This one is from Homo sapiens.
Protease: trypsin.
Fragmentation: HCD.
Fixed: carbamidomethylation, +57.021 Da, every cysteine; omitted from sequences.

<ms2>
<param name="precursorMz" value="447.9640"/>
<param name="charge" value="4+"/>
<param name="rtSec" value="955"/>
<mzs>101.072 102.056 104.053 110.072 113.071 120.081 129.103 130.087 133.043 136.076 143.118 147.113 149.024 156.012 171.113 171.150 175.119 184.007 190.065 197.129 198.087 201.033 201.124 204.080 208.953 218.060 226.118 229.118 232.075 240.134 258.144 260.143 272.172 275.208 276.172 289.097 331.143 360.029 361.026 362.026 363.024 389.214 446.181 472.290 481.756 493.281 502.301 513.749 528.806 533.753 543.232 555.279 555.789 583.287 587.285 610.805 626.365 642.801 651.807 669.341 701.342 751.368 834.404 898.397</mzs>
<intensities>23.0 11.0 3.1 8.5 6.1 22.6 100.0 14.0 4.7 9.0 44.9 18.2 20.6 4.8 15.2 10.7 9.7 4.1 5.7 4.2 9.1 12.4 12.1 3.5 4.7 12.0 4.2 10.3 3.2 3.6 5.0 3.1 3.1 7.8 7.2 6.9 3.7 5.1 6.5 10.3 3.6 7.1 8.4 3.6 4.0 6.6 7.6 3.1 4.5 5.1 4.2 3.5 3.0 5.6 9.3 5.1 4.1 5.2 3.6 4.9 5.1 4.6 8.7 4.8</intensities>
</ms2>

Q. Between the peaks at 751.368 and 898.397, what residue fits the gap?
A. With a residue mass of 147.035, methionine (M) with oxidation matches the gap of 147.029.

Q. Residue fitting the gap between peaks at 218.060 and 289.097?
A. With a residue mass of 71.037, alanine (A) matches the gap of 71.037.

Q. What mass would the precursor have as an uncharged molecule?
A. The m/z less the proton mass (1.00728), all multiplied by 4, is 1787.827 Da.

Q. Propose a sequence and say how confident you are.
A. GCAVVEFKM(ox)EESMKK
Estimated confidence: 0.99
Alternatives: nothing close

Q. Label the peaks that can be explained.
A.
147.113,y1+ +K
275.208,y2+ +K
493.281,y4+ +SM
751.368,y6+ +EE
898.397,y7+ +M(ox)
513.749,y8++ +K
587.285,y9++ +F
651.807,y10++ +E
701.342,y11++ +V
218.060,b2+ +GC
289.097,b3+ +A
129.103,y1-H2O+
130.087,y1-NH3+
834.404,y7-CH4SO+
481.756,y8-CH4SO++
642.801,y10-H2O++
669.341,y11-CH4SO++
190.065,a2+
331.143,int CAV
102.056,imm E
104.053,imm M
120.081,imm F
133.043,imm C(cam)

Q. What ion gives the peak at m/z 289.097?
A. The peak at m/z 289.097 comes from b3+, that is, the first 3 residues (GCA), charge 1+.

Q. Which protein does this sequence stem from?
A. Heterogeneous nuclear ribonucleoprotein M (HNRNPM, P52272), residues 113 to 127.

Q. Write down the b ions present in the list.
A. b2 and b3.